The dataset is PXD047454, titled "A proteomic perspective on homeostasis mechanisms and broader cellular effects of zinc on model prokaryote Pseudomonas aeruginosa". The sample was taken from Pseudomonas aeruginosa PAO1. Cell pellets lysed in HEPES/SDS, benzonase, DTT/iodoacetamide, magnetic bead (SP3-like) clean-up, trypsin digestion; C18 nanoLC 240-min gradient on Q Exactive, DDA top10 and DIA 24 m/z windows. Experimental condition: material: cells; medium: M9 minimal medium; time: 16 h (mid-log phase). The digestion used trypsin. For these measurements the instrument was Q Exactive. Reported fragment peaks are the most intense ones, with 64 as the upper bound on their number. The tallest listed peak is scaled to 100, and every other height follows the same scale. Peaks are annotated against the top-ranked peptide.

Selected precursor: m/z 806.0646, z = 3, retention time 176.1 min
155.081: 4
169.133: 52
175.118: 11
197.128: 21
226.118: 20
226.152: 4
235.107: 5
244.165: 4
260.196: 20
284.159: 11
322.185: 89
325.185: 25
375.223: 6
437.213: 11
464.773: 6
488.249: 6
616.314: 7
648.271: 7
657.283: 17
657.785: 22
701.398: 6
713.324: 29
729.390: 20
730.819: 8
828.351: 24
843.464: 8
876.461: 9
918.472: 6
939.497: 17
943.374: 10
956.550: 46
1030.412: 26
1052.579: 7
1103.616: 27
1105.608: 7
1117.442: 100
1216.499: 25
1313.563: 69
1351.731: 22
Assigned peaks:
1117.442: y9
322.185: y2
1313.563: y11
169.133: int(PV-28)
956.550: b9
713.324: y5
1103.616: b10
1030.412: y8
325.185: int(PQV)
1216.499: y10
828.351: y6
657.785: y11(2+) isotope
197.128: int(PV)
226.118: int(PQ)
657.283: y11(2+)
175.118: y1
284.159: int(PVS)
437.213: y3
943.374: y7
843.464: b8
730.819: y12(2+)
648.271: y11-18(2+)
488.249: int(PQVY)
235.107: int(YA)
226.152: int(KP)
Rank 1: VKPQVYAGLFPVSSDDFEDFR [99%]
Formula: C112H162N26O34
Monoisotopic mass: 2415.1747 Da
Mass error: -1.1 ppm
Explained intensity: 83%
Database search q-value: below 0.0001
Protein match: Elongation factor 4 (lepA, Q9I5G8)
Protein positions: 294-314
Species: Pseudomonas aeruginosa
Neutral mass: 2415.172 Da
Residues the ladder does not order: V1-G8, F17-E18